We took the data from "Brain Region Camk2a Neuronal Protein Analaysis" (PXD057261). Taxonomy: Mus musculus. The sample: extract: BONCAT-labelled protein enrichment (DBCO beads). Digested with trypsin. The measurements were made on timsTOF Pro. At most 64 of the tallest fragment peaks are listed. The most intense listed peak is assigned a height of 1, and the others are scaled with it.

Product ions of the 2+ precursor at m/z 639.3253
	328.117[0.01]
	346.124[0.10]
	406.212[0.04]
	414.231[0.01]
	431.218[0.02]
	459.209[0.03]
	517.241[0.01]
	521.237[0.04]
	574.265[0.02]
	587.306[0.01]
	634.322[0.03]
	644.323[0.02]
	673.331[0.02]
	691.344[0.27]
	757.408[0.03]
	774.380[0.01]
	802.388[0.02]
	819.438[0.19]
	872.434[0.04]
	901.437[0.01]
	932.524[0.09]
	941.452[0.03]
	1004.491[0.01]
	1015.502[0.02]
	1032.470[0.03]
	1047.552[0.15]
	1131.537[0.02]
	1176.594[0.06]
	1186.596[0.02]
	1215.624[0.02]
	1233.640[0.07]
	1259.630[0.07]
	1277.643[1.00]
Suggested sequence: TEDLKGIDC[Carbamidomethyl]VK
Certainty: 99%
Mods: carbamidomethylation on C9
Calculated monoisotopic mass: 1276.6333 Da
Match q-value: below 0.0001
Taxon: Mus musculus
Residues the ladder does not order: none
Interpreted peaks: 1277.643 [precursor]; 691.344 [y6]; 819.438 [y7]; 1047.552 [y9]; 346.124 [b3]; 932.524 [y8]; 1176.594 [y10]; 872.434 [b8]; 521.237 [y4]; 406.212 [y3]; 1032.470 [b9]; 634.322 [y5]; 459.209 [b4]; 757.408 [b7]; 673.331 [y6-H2O]; 644.323 [b6]; 1131.537 [b10]; 328.117 [b3-H2O]; 587.306 [b5]